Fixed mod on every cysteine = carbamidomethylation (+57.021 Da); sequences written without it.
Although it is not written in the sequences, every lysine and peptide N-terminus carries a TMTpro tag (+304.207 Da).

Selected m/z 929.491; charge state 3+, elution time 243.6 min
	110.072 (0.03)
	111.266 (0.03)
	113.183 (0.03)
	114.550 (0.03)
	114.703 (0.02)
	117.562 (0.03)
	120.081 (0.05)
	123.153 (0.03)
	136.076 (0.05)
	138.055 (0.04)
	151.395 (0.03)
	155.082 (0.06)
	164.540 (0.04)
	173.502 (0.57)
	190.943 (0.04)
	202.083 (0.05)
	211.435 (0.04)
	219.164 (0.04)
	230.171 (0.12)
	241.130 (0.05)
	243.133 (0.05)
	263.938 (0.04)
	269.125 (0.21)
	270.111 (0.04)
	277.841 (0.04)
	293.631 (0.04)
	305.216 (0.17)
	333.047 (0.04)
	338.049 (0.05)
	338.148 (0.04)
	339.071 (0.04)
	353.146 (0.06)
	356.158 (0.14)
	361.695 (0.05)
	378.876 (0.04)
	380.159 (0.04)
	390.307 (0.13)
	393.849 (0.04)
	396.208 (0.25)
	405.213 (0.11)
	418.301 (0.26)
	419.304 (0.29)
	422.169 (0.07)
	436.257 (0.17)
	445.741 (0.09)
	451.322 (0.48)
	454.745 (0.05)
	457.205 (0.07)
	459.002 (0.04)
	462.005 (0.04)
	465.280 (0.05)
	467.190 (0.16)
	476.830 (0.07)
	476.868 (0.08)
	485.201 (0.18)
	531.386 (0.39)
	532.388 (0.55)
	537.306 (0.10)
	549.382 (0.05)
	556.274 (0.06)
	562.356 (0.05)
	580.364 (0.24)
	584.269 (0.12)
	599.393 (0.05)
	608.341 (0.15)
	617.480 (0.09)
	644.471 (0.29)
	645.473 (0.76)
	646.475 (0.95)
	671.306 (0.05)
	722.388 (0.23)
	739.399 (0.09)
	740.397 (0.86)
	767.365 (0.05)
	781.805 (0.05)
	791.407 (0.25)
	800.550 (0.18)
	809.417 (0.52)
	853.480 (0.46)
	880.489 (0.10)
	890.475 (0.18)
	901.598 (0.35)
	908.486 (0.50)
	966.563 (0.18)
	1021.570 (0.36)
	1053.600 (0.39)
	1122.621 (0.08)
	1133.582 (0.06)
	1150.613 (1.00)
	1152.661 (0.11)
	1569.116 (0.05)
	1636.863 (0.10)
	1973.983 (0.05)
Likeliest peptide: MTANSVLEPGNSEVSLICEK
Certainty: 0.99
Close rivals: none in contention
PTMs: only the fixed ones
Chemical formula: C106[13C]14H202N26[15N]4O40S2
Calculated monoisotopic mass: 2785.4487 Da
Matched intensity: 50%
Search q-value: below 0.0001
Organism: Mus musculus
Peak annotations: 1150.613 (b8), 740.397 (y3), 809.417 (b5), 908.486 (b6), 451.322 (y1), 853.480 (y4), 1053.600 (y6), 1021.570 (b7), 791.407 (b5-H2O), 580.364 (y2), 722.388 (b4), 269.125 (int PGN), 966.563 (y5), 890.475 (b6-H2O), 485.201 (int PGNSE), 436.257 (b1), 305.216 (cleaved tag), 608.341 (b3), 356.158 (int PGNS), 584.269 (int PGNSEV), 1152.661 (y7), 537.306 (b2), 1636.863 (y12), 880.489 (a6), 1122.621 (a8), 155.082 (int PG), 1133.582 (b8-NH3), 202.083 (int NS), 243.133 (int LE), 562.356 (y2-H2O), 361.695 (y3-H2O 2+)

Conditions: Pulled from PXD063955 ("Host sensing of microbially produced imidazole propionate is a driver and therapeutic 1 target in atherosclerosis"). The sample comes from Mus musculus. Protease for the digest: trypsin. Setup: Orbitrap Fusion, HCD.